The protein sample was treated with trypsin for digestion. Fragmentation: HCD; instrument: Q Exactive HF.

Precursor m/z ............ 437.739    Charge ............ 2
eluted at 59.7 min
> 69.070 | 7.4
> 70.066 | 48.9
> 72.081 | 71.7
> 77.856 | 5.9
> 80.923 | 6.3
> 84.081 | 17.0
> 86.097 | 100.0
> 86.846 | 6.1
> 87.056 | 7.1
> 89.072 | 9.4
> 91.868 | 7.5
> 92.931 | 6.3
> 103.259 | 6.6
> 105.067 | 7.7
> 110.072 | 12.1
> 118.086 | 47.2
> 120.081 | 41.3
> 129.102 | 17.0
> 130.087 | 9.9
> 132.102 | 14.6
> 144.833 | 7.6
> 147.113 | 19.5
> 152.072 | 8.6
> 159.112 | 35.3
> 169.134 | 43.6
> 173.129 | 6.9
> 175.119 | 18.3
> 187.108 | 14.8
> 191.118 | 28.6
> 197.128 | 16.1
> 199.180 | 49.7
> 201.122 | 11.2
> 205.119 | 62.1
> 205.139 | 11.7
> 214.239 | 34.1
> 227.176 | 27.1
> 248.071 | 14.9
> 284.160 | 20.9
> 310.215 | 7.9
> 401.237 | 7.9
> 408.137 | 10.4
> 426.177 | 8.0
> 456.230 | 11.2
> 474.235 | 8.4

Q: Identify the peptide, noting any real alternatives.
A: IISC(cam)PVSV
Assignment confidence: 90%

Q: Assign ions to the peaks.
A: Imm-P 70.066; Imm-V 72.081; Imm-L/I 86.097; y1 118.086; int PV-CO 169.134; int IS-CO 173.129; y2-H2O 187.108; int PV 197.128; a2 199.180; int IS 201.122; y2 205.119; b2 227.176; int SC(cam) 248.071; int PVS 284.160; y4 401.237; b4-H2O 456.230; b4 474.235

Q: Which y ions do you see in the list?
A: y1, y2 and y4.